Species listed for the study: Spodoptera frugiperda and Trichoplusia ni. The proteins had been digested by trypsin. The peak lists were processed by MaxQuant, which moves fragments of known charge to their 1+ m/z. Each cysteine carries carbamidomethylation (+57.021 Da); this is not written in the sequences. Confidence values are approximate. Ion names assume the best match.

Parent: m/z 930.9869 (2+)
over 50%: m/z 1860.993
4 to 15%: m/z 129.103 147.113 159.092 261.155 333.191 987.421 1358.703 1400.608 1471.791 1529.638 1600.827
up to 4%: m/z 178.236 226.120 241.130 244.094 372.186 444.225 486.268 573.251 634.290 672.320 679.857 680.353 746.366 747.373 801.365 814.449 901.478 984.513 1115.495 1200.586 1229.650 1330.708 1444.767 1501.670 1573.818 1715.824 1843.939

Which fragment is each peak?
mz,ion
147.113,y1+ +K
261.155,y2+ +N
746.366,y6+
486.268,b4+
814.449,b7+ +TLN
901.478,b8+ +S
1229.650,b11+ +TLN
1358.703,b12+ +E
679.857,b12++
1471.791,b13+ +L
1600.827,b14+ +E
129.103,y1-H2O+
372.186,y3-H2O+
241.130,b2-NH3+
984.513,b9-H2O+
1330.708,a12+
680.353,b12++ M+1

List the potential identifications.
TRIDTLNSTLNELENK (very high)